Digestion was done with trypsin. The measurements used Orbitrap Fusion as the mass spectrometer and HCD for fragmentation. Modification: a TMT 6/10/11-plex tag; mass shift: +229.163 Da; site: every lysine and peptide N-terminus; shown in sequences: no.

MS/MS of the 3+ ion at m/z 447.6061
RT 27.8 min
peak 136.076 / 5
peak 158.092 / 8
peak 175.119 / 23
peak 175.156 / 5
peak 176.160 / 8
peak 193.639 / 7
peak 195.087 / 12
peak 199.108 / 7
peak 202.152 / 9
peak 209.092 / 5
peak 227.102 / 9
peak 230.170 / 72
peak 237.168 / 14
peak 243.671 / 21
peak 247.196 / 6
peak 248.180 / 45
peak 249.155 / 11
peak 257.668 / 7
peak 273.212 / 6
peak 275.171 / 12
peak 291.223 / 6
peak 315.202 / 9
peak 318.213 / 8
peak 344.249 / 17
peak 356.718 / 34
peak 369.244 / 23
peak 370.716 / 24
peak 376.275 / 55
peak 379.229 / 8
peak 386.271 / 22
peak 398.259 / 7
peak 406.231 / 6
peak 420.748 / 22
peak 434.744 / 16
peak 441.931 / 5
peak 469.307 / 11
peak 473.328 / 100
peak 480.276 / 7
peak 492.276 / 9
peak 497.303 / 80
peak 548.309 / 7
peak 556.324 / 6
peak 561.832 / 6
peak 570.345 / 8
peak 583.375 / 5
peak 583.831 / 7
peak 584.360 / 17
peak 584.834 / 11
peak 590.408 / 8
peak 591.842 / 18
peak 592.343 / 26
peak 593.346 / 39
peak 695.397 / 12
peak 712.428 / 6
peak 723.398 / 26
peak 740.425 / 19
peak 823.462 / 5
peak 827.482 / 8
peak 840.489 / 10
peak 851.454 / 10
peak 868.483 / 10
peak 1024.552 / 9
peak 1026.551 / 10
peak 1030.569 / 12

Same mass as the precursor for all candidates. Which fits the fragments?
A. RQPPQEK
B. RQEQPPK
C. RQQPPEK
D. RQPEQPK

D; RQPEQPK.

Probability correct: 0.99
Fragment assignments:
* 473.328 = y2
* 497.303 = b2-NH3
* 230.170 = whole tag
* 376.275 = y1
* 723.398 = b4-NH3
* 370.716 = b4^2
* 386.271 = b1
* 740.425 = b4
* 584.360 = y3-NH3
* 434.744 = b5^2
* 237.168 = y2^2
* 249.155 = b2-NH3^2
* 868.483 = b5
* 840.489 = a5
* 851.454 = b5-NH3
* 227.102 = int(PE)
* 827.482 = y5
* 257.668 = b2^2
* 193.639 = b1^2
* 199.108 = int(PE-CO)
* 712.428 = a4
* 583.375 = y3-H2O
* 441.931 = p-NH3^3
* 209.092 = int(PE-H2O)